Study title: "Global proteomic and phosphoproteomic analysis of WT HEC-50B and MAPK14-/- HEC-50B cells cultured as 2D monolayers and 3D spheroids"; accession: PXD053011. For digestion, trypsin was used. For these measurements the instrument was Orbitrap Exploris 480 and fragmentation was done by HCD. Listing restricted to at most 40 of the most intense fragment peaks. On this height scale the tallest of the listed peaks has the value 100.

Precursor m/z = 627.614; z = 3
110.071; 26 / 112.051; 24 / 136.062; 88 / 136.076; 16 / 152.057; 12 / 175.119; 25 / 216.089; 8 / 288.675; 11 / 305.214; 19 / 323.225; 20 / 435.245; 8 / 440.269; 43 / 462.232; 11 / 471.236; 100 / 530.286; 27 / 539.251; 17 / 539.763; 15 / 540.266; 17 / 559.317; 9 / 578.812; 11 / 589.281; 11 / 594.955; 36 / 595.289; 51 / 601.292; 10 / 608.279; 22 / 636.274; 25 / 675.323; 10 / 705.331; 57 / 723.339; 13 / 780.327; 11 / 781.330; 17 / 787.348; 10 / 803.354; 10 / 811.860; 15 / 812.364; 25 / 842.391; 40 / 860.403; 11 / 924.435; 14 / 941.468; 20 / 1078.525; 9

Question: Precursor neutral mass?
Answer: The neutral mass is 1879.820 Da, from (m/z − 1.00728) × 3.

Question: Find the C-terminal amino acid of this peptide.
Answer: Arginine, i.e. R.

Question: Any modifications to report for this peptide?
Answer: Yes. Reportable: a TMTpro tag on the N-terminus and phosphorylation on S8.

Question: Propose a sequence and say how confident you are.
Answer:
  [TMTpro]-RDYSDHPS[Phospho]GGSYR (confidence 0.85)
  [TMTpro]-RDYSDHPSGGS[Phospho]YR (confidence 0.10)

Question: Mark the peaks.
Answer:
H immonium	110.071
Y immonium	136.076
y1	175.119
b2++	288.675
intact tag	305.214
b5-H2O++	462.232
b5++	471.236
y5	539.251
b6++	539.763
b6++ isotope	540.266
b2-NH3	559.317
precursor-H3PO4+++	594.955
precursor-H3PO4+++ isotope	595.289
y6-H3PO4	608.279
y7-H3PO4	705.331
b11-H3PO4++	723.339
y8-H3PO4	842.391
b5-NH3	924.435
b5	941.468
b6	1078.525

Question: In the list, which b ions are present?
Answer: b2, b5 and b6.

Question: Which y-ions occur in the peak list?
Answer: y1 and y5.

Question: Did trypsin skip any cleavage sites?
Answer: Yes, 1: after R1.